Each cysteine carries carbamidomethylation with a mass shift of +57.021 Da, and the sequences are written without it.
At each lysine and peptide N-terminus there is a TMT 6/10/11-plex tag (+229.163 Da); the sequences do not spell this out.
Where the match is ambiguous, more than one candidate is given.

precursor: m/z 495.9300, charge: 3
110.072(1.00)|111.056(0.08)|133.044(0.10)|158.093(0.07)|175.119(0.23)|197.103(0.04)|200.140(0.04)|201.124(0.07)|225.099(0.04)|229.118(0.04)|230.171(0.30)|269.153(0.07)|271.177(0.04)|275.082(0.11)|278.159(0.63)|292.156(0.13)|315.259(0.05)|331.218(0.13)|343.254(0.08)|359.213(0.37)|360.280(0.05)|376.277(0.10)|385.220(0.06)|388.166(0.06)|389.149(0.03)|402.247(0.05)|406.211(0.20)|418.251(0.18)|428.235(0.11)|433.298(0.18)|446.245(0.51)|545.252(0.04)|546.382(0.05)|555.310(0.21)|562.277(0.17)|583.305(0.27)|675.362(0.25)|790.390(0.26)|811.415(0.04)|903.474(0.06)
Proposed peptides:
1. ESHLDICNLR (prob. 99%)
PTMs: only the fixed ones; Mass error: +4.9 ppm; Intensity explained: 80%; Bond coverage: 8 of 9; Species: Mus musculus; Neutral mass: 1484.768 Da
Peak annotations:
110.072  imm(H)
133.044  imm(C(cam))
158.093  y1-NH3
175.119  y1
197.103  internal-SH-CO
201.124  internal-LD-CO
225.099  internal-SH
229.118  internal-LD
230.171  tag ion
271.177  y2-NH3
275.082  internal-CN
292.156  b3++
331.218  a1
359.213  b1
385.220  y3-NH3
388.166  internal-ICN
389.149  internal-DIC
402.247  y3
406.211  b5++
418.251  a2
428.235  b2-H2O
446.245  b2
545.252  y4-NH3
555.310  a3
562.277  y4
583.305  b3
675.362  y5
790.390  y6
811.415  b5
903.474  y7

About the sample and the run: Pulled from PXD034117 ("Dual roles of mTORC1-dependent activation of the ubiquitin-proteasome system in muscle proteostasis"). The specimen is from Mus musculus. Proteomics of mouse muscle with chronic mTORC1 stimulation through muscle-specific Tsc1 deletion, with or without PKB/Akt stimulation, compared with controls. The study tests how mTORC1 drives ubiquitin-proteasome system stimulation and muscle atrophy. Conditions of this sample: material: skeletal muscle. The enzyme used for digestion was trypsin. Tandem mass spectra were obtained on Q Exactive HF.